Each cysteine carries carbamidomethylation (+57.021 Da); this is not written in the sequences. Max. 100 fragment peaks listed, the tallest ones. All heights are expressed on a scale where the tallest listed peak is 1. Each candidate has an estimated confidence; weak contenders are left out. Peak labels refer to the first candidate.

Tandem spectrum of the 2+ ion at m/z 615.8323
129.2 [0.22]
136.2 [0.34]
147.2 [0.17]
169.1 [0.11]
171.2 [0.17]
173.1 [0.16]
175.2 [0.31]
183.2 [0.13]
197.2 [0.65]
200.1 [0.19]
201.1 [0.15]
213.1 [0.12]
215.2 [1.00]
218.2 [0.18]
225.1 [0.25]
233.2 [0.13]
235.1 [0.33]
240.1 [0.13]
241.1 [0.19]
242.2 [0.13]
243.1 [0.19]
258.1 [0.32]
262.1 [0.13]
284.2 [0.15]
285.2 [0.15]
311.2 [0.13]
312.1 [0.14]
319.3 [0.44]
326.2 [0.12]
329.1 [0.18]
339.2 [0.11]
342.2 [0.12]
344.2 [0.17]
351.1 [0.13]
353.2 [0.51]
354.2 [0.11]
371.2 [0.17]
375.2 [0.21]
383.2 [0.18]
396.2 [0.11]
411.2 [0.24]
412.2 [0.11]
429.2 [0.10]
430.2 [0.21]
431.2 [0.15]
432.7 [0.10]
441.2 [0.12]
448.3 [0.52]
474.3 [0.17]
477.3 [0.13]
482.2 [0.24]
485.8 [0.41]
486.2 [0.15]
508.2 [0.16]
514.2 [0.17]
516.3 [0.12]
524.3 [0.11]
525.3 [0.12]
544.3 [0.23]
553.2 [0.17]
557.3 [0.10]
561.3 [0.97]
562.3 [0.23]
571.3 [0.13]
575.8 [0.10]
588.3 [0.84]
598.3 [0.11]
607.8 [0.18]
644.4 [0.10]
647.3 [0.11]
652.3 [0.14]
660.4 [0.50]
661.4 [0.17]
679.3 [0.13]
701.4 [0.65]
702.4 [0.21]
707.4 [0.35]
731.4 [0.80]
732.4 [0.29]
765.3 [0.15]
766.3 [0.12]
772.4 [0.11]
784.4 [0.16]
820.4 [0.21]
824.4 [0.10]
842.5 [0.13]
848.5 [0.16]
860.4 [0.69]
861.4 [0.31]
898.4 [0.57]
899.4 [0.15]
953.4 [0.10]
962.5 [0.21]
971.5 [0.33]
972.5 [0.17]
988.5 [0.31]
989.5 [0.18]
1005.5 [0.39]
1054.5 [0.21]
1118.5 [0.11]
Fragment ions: 147.2 [y1 +K], 218.2 [y2 +A], 319.3 [y3 +T], 448.3 [y4 +E], 561.3 [y5 +L], 660.4 [y6 +V], 731.4 [y7 +A], 860.4 [y8 +E], 988.5 [y9 +Q], 243.1 [b2 +EI], 371.2 [b3 +Q], 571.3 [b5 +EA], 200.1 [y2-H2O], 430.2 [y4-H2O], 544.3 [y5-NH3], 842.5 [y8-H2O], 225.1 [b2-H2O], 353.2 [b3-H2O], 482.2 [b4-H2O], 553.2 [b5-H2O], 652.3 [b6-H2O], 215.2 [a2], 562.3 [y5+i], 661.4 [y6+i], 732.4 [y7+i], 861.4 [y8+i], 989.5 [y9+i]
Peptide candidates:
* EIQEAVLETAK: 99%
Monoisotopic mass: 1229.6503 Da | Explained intensity: 40% | Backbone bonds with an ion: 9 of 10 | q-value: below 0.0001 | Protein's organism: Trichodesmium erythraeum | Residues whose order the peaks leave open: E1-I2

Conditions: The specimen is from Trichodesmium erythraeum IMS101. Conditions of this sample: strain: IMS101. The proteins were cleaved with trypsin. Instrument for these spectra: Orbitrap Fusion. MS2 resolution: low (0.5 m/z tolerance).